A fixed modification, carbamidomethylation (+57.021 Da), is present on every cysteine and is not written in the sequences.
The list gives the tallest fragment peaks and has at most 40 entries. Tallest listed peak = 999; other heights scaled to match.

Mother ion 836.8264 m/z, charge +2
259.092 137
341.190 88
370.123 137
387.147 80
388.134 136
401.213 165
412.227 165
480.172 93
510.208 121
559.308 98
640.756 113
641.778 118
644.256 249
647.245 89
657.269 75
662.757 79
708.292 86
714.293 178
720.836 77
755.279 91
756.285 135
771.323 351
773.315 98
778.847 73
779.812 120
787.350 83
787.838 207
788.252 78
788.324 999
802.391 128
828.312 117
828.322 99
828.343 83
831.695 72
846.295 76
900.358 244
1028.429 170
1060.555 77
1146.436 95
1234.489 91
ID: EEEEQQEGGFAS(ph)PR (0.99)
PTMs: phosphorylation on S12 | Calculated monoisotopic mass: 1671.6414 Da | Precursor error: -1.9 ppm | Intensity explained: 47% | Bonds covered: 9 of 13 | Protein: E3 ubiquitin-protein ligase UHRF1 (UHRF1, Q96T88) | Residues: 628-641 | Species: Homo sapiens
Annotation:
| m/z | ion |
|---|---|
| 771.323 | y7+ |
| 900.358 | y8+ |
| 787.838 | prec-H3PO4++ |
| 714.293 | y6+ |
| 1028.429 | y9+ |
| 412.227 | y4-H3PO4+ |
| 259.092 | b2+ |
| 370.123 | b3-H2O+ |
| 388.134 | b3+ |
| 802.391 | y8-H3PO4+ |
| 510.208 | y4+ |
| 828.312 | prec-NH3++ |
| 559.308 | y5-H3PO4+ |
| 1146.436 | b10-NH3+ |
| 1234.489 | b11+ |
| 755.279 | b6-H2O+ |
| 341.190 | y3-H3PO4+ |
| 387.147 | int EEQ |
| 657.269 | y5+ |

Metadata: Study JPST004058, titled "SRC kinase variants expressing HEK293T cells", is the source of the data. Organism: Homo sapiens. Sample conditions: strain: HEK293T; material: cell lysate; extract: TiO2 phosphopeptide enrichment. Proteins were digested with trypsin.